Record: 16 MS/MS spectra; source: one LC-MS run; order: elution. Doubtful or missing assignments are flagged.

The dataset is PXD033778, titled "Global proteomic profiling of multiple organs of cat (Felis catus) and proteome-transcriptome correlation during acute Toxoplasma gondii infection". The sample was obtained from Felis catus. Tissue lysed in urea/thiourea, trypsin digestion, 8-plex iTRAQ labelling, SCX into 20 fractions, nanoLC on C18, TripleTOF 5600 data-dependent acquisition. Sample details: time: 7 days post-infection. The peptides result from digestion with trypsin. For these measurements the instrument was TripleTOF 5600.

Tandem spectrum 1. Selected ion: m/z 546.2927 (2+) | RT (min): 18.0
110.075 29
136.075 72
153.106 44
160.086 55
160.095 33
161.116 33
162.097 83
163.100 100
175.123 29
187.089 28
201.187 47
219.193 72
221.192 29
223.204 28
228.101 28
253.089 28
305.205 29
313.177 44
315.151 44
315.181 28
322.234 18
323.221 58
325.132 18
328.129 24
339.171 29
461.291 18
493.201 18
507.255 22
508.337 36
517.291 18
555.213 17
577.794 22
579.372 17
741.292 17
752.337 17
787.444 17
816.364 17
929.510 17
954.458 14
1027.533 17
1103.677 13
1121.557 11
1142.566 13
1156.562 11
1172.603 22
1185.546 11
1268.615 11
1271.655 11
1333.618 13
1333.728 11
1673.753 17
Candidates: no reliable match

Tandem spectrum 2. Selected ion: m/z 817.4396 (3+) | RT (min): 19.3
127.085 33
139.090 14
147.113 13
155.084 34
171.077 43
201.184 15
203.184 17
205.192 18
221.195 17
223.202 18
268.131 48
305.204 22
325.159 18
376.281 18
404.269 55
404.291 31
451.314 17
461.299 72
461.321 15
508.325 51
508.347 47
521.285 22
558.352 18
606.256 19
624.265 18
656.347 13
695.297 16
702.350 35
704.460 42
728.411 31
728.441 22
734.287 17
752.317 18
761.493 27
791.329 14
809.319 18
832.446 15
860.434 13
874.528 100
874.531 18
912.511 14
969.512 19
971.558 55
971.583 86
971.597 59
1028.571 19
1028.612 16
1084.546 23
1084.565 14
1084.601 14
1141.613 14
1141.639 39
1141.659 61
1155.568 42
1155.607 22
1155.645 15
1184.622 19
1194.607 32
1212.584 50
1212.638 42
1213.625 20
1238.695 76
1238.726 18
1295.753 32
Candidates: no reliable match

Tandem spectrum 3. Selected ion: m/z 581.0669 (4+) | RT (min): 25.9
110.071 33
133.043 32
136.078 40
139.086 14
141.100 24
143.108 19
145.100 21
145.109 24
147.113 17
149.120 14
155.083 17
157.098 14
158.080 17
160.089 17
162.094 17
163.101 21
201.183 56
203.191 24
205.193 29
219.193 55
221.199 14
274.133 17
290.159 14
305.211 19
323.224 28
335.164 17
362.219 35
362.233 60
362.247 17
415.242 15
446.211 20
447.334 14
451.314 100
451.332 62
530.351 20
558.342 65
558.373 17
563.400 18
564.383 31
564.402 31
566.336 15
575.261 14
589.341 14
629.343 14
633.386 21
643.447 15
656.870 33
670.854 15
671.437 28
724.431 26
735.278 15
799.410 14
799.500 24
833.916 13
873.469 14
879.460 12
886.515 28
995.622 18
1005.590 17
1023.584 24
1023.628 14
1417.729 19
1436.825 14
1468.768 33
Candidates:
  [iTRAQ8plex]-GPVLQSHPGYQEC[Carbamidomethyl]IK[iTRAQ8plex] [99%]
Peak assignments: 451.31 y1 | 362.23 b1 | 136.08 immonium Y | 1468.77 b11 | 110.07 immonium H | 133.04 immonium C(cam) | 564.40 y2 | 671.44 b4 | 886.52 b6 | 724.43 y3 | 1023.58 b7 | 799.50 b5 | 530.35 a3 | 305.21 cleaved tag | 1417.73 y9-18 | 1005.59 b7-18 | 735.28 internal PGYQEC[Carbamidomethyl] | 670.85 b10(2+) | 799.41 b12(2+) | 589.34 b9(2+)

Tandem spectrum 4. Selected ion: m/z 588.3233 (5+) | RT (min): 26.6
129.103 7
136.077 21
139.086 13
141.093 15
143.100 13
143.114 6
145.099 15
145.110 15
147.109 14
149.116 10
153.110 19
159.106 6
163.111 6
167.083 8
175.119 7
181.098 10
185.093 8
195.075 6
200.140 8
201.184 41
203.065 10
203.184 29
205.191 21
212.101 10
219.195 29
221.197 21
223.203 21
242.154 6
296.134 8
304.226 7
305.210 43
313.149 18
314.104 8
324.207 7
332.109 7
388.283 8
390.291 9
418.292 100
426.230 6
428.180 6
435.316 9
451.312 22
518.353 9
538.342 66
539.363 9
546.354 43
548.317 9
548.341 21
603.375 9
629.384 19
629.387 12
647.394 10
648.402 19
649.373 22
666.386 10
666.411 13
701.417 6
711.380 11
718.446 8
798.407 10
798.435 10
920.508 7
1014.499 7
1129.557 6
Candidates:
  [iTRAQ8plex]-LQTASDESYK[iTRAQ8plex]DPTNIQSK[iTRAQ8plex] [90%]
Peak assignments: 418.29 b1 | 538.34 y2 | 305.21 cleaved tag | 546.35 b2 | 451.31 y1 | 649.37 y3-17 | 136.08 immonium Y | 648.40 y3-18 | 313.15 internal PTN | 666.41 y3 | 629.39 b3-18 | 647.39 b3 | 518.35 a2 | 718.45 b4 | 920.51 b6 | 332.11 internal SDE | 1014.50 b13-17(2+) | 426.23 internal PTNI | 701.42 b4-17

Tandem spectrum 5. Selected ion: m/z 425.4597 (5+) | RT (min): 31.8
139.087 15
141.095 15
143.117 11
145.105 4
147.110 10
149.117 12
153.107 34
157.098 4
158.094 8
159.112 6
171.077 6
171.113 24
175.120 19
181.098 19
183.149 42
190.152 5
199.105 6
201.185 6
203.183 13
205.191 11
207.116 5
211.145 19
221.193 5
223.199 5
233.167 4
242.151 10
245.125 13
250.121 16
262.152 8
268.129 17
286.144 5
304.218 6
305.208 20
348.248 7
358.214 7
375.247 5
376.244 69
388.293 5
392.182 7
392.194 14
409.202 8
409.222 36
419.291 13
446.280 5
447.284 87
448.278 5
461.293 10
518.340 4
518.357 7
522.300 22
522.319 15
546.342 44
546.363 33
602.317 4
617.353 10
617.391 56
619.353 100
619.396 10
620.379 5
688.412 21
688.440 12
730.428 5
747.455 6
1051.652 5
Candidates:
  [iTRAQ8plex]-AAVAAPTSVK[iTRAQ8plex]PIFSR [99%]
Peak assignments: 619.35 y5 | 447.28 b2 | 376.24 b1 | 617.39 b4 | 183.15 internal PI-28 | 409.22 y3 | 546.36 b3 | 171.11 internal AV | 522.30 y4 | 211.15 internal PI | 175.12 y1 | 392.19 y3-17 | 245.13 y2-17 | 419.29 a2 | 688.44 b5 | 143.12 internal AV-28 | 242.15 internal AVA | 158.09 y1-17 | 262.15 y2 | 358.21 internal PIF | 518.36 a3 | 1051.65 y6

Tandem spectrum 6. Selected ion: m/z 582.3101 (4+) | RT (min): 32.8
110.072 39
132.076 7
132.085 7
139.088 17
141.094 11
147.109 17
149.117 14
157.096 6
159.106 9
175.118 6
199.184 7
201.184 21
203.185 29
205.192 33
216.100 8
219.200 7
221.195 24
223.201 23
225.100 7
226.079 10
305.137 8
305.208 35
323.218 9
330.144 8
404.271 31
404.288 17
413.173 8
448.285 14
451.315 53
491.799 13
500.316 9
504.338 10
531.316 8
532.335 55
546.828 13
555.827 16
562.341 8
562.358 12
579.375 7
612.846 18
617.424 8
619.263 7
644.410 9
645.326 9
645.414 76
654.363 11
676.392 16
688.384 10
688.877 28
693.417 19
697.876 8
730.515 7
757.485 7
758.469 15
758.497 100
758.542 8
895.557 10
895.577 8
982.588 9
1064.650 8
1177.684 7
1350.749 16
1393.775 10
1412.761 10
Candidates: unknown

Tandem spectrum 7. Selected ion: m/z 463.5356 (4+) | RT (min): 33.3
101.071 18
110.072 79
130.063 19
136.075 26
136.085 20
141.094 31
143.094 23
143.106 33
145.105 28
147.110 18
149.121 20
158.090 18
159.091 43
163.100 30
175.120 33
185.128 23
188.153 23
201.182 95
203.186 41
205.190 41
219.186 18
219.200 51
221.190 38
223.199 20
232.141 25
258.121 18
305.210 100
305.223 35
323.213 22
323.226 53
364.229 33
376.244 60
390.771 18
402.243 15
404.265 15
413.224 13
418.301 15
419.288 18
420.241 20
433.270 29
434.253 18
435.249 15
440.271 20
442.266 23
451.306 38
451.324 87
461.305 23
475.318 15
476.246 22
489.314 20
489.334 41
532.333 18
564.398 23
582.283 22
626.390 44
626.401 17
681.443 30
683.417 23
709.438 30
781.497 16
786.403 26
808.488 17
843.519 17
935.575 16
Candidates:
  [iTRAQ8plex]-ALHTVQYGLLK[iTRAQ8plex] [99%]
Peak assignments: 305.21 cleaved tag | 451.32 y1 | 110.07 immonium H | 376.24 b1 | 626.39 b3 | 489.33 b2 | 364.23 b4(2+) | 709.44 b4-18 | 136.08 immonium Y | 564.40 y2 | 101.07 immonium Q | 808.49 b5-18

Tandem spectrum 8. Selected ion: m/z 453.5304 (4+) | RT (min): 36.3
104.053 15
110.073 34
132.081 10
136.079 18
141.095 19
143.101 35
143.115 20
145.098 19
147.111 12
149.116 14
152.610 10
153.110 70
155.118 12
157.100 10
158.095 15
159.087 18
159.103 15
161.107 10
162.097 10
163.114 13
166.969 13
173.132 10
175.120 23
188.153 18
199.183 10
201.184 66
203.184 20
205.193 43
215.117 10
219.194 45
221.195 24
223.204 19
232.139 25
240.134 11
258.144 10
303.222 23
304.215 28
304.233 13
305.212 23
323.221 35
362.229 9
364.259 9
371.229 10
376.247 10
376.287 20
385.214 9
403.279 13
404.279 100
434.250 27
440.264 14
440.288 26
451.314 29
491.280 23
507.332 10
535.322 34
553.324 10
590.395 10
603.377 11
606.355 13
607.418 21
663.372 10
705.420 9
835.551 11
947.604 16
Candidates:
  [iTRAQ8plex]-VMAGSLLLDK[iTRAQ8plex]R [99%]
Peak assignments: 404.28 b1 | 535.32 b2 | 304.22 y2(2+) | 305.21 cleaved tag | 175.12 y1 | 607.42 y2 | 376.29 a1 | 104.05 immonium M | 158.10 y1-17 | 606.36 b3 | 240.13 internal GSL-18 | 603.38 y8(2+) | 663.37 b4 | 371.23 internal GSLL | 258.14 internal GSL | 507.33 a2 | 590.40 y2-17 | 705.42 y3-17

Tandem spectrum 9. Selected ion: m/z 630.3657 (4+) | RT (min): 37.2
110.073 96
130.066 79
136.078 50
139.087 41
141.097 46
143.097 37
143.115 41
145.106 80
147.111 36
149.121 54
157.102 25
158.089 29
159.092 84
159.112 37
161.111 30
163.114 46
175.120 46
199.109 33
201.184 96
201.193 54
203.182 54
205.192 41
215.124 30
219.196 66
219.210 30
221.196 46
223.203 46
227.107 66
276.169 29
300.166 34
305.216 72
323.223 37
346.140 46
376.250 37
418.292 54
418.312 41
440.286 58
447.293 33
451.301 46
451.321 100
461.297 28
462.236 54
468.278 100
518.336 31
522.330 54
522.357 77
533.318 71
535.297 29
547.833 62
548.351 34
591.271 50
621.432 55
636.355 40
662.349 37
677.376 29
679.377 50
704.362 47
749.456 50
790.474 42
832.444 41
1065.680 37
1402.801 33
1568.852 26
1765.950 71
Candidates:
  [iTRAQ8plex]-IDEK[iTRAQ8plex]PETFESLVAK[iTRAQ8plex] [90%]
Peak assignments: 451.32 y1 | 522.36 y2 | 533.32 b2 | 547.83 b4(2+) | 621.43 y3 | 418.29 b1 | 662.35 b3 | 1568.85 b8

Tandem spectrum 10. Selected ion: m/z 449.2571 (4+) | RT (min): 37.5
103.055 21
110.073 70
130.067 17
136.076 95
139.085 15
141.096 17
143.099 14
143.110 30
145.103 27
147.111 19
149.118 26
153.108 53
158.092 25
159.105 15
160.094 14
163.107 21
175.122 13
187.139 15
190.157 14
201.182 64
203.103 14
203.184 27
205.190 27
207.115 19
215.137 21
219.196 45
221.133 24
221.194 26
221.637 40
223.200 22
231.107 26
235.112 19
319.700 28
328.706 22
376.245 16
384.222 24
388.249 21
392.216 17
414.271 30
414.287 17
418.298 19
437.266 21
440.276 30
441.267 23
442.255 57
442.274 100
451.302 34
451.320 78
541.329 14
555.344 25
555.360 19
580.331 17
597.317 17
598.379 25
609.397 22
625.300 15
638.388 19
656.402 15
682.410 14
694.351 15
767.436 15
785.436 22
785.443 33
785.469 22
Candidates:
  [iTRAQ8plex]-HLTEYFTFK[iTRAQ8plex] [98%]
Peak assignments: 442.27 b1 | 136.08 immonium Y | 451.32 y1 | 110.07 immonium H | 221.64 b1(2+) | 785.44 b4 | 414.27 a1 | 319.70 b3-18(2+) | 598.38 y2 | 384.22 b4-18(2+) | 328.71 b3(2+) | 555.36 b2 | 638.39 b3-18 | 767.44 b4-18 | 656.40 b3 | 682.41 y3-17

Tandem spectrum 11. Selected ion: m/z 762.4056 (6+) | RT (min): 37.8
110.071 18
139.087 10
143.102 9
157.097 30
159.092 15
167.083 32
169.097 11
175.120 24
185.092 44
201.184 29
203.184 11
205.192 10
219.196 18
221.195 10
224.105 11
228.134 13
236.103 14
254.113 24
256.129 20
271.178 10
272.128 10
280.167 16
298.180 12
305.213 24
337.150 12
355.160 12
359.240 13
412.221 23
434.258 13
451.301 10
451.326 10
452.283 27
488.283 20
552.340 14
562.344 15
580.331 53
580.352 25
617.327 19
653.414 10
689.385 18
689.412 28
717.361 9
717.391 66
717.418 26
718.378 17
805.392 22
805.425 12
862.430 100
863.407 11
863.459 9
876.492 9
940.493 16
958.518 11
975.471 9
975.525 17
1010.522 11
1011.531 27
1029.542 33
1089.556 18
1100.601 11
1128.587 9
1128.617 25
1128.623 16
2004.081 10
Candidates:
  [iTRAQ8plex]-FQHPGSAVWQEK[iTRAQ8plex]PASPSLAPSSTPSPSLNLGSTEEAIR [90%]
Peak assignments: 862.43 y8 | 717.39 b3 | 580.33 b2 | 185.09 internal SP | 1029.54 b7 | 167.08 internal SP-18 | 157.10 internal SP-28 | 689.41 a3 | 452.28 b1 | 1011.53 b7-18 | 1128.62 b8 | 175.12 y1 | 254.11 internal SPS-18 | 305.21 cleaved tag | 412.22 internal PSLN | 805.39 y7 | 256.13 internal PAS | 488.28 y4 | 617.33 y5 | 110.07 immonium H | 1089.56 y10 | 718.38 y6 | 975.53 y9 | 940.49 b6-18 | 159.09 immonium W | 552.34 a2 | 359.24 y3 | 228.13 internal LN | 958.52 b6 | 169.10 internal PA | 2004.08 b12 | 272.13 internal SPS | 271.18 y2-17 | 876.49 b19(3+)

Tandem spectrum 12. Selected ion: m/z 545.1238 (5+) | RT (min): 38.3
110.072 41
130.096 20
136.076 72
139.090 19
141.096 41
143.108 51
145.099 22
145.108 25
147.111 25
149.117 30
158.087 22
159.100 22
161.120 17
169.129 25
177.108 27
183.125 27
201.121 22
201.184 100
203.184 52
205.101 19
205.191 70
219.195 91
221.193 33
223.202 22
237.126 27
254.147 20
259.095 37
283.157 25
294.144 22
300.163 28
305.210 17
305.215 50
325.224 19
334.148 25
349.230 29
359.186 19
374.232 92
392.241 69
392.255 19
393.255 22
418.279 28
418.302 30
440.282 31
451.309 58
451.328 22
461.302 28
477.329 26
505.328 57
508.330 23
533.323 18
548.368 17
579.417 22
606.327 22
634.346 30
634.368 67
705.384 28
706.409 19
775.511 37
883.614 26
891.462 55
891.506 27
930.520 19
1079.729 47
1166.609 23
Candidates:
  [iTRAQ8plex]-SLEAEGFQVTYLPVK[iTRAQ8plex]K[iTRAQ8plex] [90%]
Peak assignments: 136.08 immonium Y | 392.24 b1 | 634.37 b3 | 451.31 y1 | 505.33 b2 | 891.46 b6 | 1079.73 y4 | 883.61 y2 | 477.33 a2 | 1166.61 b8 | 305.21 cleaved tag

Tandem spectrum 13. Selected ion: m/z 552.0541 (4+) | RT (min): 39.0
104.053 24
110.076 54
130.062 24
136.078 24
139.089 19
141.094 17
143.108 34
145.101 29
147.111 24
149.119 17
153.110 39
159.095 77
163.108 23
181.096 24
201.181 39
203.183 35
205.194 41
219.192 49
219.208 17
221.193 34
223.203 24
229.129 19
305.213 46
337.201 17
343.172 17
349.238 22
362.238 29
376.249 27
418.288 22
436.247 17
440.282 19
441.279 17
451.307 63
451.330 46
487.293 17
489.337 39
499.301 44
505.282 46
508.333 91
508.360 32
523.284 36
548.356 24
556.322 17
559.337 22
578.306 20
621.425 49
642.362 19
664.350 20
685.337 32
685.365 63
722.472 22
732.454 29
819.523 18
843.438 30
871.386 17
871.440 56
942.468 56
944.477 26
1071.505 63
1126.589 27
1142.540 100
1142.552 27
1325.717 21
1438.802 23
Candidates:
  [iTRAQ8plex]-GHGEWAEAMLPTLGK[iTRAQ8plex] [99%]
Peak assignments: 508.33 y2 | 1071.51 b7 | 685.37 b4 | 942.47 b6 | 871.44 b5 | 621.43 y3 | 305.21 cleaved tag | 499.30 b2 | 843.44 a5 | 362.24 b1 | 1142.55 b8 | 104.05 immonium M | 559.34 y8-17(2+) | 722.47 y4 | 819.52 y5 | 556.32 b3

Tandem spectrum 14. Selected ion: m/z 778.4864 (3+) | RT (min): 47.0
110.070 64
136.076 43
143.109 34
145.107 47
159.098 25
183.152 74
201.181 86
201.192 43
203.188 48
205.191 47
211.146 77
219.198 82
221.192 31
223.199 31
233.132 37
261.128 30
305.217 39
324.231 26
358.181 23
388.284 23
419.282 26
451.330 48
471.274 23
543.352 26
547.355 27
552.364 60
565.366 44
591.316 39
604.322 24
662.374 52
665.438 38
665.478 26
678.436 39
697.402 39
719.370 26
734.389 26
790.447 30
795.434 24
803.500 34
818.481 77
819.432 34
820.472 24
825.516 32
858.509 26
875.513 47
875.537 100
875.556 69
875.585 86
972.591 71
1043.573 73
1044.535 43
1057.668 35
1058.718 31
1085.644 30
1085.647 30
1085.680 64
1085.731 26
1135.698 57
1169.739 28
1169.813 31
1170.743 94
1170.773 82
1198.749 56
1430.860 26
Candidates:
  [iTRAQ8plex]-RFPVAPLIPYPLITK[iTRAQ8plex] [99%]
Peak assignments: 875.54 b5 | 875.59 y5 | 972.59 b6 | 1085.68 b7 | 552.36 y2 | 1135.70 y7 | 1198.75 b8 | 136.08 immonium Y | 858.51 b5-17

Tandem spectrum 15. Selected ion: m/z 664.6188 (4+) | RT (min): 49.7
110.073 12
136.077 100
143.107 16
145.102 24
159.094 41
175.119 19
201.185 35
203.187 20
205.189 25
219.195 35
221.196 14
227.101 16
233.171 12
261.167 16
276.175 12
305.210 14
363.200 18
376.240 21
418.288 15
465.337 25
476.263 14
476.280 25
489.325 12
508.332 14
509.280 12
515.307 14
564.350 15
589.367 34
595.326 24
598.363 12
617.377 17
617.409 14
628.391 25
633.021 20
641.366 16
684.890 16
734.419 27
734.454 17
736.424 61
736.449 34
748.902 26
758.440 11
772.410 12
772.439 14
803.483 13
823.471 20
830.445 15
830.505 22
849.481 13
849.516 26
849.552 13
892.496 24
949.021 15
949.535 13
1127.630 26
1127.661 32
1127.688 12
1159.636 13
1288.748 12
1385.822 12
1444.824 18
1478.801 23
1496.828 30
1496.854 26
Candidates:
  [iTRAQ8plex]-K[iTRAQ8plex]FNEPGSQYFIFLLSTR [99%]
Peak assignments: 136.08 immonium Y | 736.42 y6 | 589.37 y5 | 1127.66 b4 | 1496.83 b8 | 849.52 y7 | 476.28 y4 | 1478.80 b8-18 | 175.12 y1 | 363.20 y3 | 684.89 b7(2+) | 641.37 b6(2+) | 830.45 b9(2+) | 305.21 cleaved tag | 1159.64 y9

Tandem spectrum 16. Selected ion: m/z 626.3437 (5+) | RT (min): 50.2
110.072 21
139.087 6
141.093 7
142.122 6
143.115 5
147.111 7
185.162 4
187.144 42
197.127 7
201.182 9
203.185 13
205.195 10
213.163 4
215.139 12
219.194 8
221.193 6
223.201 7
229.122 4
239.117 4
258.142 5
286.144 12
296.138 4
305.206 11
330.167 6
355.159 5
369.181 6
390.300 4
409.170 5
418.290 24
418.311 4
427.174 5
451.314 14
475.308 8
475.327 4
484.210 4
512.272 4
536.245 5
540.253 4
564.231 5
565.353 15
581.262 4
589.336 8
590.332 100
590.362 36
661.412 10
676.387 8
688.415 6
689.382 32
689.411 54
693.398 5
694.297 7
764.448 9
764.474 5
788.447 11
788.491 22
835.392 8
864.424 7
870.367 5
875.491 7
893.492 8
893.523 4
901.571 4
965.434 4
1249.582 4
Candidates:
  [iTRAQ8plex]-IGDVVLTIDGISAHGMTHLEAQNK[iTRAQ8plex] [90%]
Peak assignments: 590.33 b3 | 689.41 b4 | 418.29 b1 | 788.49 b5 | 110.07 immonium H | 565.35 y2 | 451.31 y1 | 661.41 a4 | 764.45 y4 | 676.39 y3-17 | 893.49 y5 | 875.49 y5-18 | 864.42 y13(2+) | 258.14 internal GIS | 427.17 internal HGMT | 901.57 b6 | 390.30 a1 | 475.33 b2